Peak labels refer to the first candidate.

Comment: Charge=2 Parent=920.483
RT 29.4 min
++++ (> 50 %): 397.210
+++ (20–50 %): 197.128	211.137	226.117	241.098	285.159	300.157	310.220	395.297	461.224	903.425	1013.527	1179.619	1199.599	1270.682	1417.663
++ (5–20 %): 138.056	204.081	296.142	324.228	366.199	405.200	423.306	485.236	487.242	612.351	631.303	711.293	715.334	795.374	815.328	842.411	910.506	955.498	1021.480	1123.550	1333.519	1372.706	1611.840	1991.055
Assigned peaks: y3 300.157, y4 397.210, y6 612.351, y8 842.411, y9 955.498, y13 1417.663, b2 197.128, b3 310.220, b4 423.306
Suggested sequence: VPIIFADELDDSKPPPS
Reliability: 99%
Lower-ranked matches: none in contention
Modified residues: none; Formula: C84H130N18O28; Monoisotopic mass: 1838.9302 Da; Share of listed intensity explained: 32%; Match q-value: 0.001; Protein match: Dystroglycan 1 (DAG1, Q14118); Residues: 796-812; Taxon: Homo sapiens; Order not shown by the fragments: V1-P2, F5-E8, S12-K13, P15-S17

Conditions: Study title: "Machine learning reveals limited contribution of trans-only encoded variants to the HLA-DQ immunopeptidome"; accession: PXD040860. Sample: Homo sapiens. The sample: run type: fraction series; strain: IHW09023; material: HLA-homozygous B lymphoblastoid cells; medium: RPMI with 15% fetal bovine serum and sodium pyruvate; extract: HLA-DQ-bound peptides (SPVL3 antibody affinity eluate); fraction: RP-HPLC fraction 23. No protease was added before measurement. The data come from TripleTOF 5600.